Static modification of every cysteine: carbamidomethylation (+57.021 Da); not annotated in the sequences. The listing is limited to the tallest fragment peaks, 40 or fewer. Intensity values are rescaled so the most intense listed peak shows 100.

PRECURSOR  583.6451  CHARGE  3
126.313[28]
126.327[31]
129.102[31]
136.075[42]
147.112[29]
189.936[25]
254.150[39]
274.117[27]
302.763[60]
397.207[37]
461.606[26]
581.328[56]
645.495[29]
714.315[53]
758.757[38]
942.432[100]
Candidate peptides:
1. DYLHNAVELIALSYK (probable)
Formula: C81H125N19O24
Monoisotopic mass: 1747.9145 Da
Intensity explained: 53%
Cleavages seen: 5 of 14
Protein's organism: Drosophila melanogaster
Order taken from the database: D1-A6, V7-E8, A11-L12, S13-Y14
Peak annotations:
- y1-H2O, 129.10
- imm Y, 136.08
- y1, 147.11
- y3, 397.21
- y5, 581.33
- b6, 714.32
- b8, 942.43

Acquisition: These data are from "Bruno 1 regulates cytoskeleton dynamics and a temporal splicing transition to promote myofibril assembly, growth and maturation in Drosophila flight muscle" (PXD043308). organism=Drosophila melanogaster. For digestion, trypsin was used. Spectra were acquired by HCD fragmentation; the instrument was Q Exactive HF.